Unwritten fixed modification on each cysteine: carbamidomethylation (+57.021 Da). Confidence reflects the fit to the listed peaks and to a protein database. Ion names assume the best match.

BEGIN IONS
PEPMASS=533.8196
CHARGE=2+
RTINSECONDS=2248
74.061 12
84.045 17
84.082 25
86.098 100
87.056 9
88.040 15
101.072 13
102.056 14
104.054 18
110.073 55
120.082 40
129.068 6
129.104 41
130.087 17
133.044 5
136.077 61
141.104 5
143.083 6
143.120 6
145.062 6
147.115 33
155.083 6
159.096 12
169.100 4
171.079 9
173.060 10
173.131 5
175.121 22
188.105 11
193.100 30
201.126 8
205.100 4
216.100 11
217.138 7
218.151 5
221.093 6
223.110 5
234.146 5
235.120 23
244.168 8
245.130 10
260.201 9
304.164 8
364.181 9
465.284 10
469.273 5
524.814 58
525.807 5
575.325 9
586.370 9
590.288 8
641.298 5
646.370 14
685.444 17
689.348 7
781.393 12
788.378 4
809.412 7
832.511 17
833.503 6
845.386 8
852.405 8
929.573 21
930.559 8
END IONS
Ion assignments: y1 +R = 175.12, y5 = 586.37, y6 +V = 685.44, y7 +F = 832.51, y8 +P = 929.57, y8^2 = 465.28, b2 +HP = 235.12, b3-18 = 364.18, p-18^2 = 524.81, Imm-Q-17 = 84.05, Imm-L/I = 86.10, Imm-Q = 101.07, Imm-H = 110.07, Imm-F = 120.08
Best hit: HPFVIQLGR, 99%
Intensity explained: 42%; Bonds covered: 5 of 8; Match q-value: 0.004; Source protein: Exportin-1 (XPO1, O14980); Protein positions: 704-712; Organism: Homo sapiens; Observed mass: 1065.625 Da; Order taken from the database: I5-G8

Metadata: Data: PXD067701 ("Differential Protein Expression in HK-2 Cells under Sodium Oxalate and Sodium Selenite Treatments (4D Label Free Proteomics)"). The sample analysed here came from Homo sapiens. The sample: strain: HK-2; material: cells. Enzymatic digestion was performed using trypsin. Mass spectrometer: Q Exactive. Fragmentation method: HCD.